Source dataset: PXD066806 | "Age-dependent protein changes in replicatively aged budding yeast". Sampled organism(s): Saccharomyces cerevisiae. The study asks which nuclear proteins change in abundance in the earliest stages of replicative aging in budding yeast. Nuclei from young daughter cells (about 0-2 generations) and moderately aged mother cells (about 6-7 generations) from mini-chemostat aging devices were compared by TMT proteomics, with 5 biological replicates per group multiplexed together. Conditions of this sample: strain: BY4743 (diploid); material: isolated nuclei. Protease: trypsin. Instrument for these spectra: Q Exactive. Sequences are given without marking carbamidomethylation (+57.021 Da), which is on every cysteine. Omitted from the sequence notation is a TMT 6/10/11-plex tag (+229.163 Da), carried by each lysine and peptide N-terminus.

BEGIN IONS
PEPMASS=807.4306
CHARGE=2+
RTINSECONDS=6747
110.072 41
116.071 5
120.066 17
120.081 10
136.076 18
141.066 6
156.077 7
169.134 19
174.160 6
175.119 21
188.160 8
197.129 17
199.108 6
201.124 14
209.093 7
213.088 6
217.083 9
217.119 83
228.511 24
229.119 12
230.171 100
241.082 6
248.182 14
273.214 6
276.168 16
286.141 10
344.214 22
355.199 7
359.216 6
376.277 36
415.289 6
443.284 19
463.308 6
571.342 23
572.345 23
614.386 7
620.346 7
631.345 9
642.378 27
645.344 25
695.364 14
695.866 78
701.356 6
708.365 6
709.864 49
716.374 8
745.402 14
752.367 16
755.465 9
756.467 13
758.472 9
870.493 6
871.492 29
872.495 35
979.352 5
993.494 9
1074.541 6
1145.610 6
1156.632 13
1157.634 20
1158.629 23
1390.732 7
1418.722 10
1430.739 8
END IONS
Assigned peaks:
120.066	y1+ +T
217.119	y2+ +P
344.214	b1+ +N
443.284	b2+ +V
571.342	b3+ +Q
642.378	b4+ +A
755.465	b5+ +I
870.493	b6+ +D
199.108	y2-H2O+
415.289	a2+
614.386	a4+
230.171	whole tag
Hits:
1. NVQAIDLGDIEPT, 99%
Formula: C67[13C]4H117N16[15N]O25
Theoretical neutral mass: 1612.8511 Da
Matched intensity: 29%
Backbone bonds with an ion: 8 of 12
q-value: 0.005
Protein: Vesicular-fusion protein SEC18 (SEC18, P18759)
Species: Saccharomyces cerevisiae
Order not fixed by the main ion series: L7-E11